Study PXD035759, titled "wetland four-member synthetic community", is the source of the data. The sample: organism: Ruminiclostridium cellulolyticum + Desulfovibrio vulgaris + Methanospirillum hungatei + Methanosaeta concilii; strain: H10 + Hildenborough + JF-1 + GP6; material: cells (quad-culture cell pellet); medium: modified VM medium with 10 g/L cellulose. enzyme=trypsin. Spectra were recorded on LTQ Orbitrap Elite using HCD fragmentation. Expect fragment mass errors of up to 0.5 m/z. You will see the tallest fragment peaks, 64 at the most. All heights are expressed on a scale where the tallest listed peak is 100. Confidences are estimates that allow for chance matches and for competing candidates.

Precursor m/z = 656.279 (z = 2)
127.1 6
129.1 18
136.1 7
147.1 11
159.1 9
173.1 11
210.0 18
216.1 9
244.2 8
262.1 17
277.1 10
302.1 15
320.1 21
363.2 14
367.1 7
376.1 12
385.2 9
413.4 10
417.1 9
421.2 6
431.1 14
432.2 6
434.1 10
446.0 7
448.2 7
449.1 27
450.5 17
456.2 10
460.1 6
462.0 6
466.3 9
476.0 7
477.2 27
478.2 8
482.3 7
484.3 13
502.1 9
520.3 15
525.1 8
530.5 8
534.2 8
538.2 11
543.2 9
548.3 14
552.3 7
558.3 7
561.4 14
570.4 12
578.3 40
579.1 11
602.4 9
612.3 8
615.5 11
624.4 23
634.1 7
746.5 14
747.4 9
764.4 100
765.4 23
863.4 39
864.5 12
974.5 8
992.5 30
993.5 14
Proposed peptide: DGM[Oxidation]EVWTNTDK, 0.99
Modified residues: oxidation on M3
Molecular formula: C54H82N14O22S
Calculated monoisotopic mass: 1310.5449 Da
Explained intensity: 60%
Bond coverage: 9 of 10
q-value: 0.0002
Protein match: Hydrogenase, Fe-only (Ccel_2303, B8I4Y6)
Protein positions: 67-77
Taxon: Ruminiclostridium cellulolyticum
Measured neutral mass: 1310.543 Da
Fragment assignments: 147.1 y1, 262.1 y2, 363.2 y3, 477.2 y4, 578.3 y5, 764.4 y6, 863.4 y7, 992.5 y8, 570.4 y9++, 173.1 b2, 320.1 b3, 449.1 b4, 548.3 b5, 129.1 y1-H2O, 244.2 y2-H2O, 460.1 y4-NH3, 974.5 y8-H2O, 302.1 b3-H2O, 431.1 b4-H2O, 421.2 a4, 520.3 a5, 159.1 imm. W, 478.2 y4 13C, 579.1 y5 13C, 765.4 y6 13C, 864.5 y7 13C, 993.5 y8 13C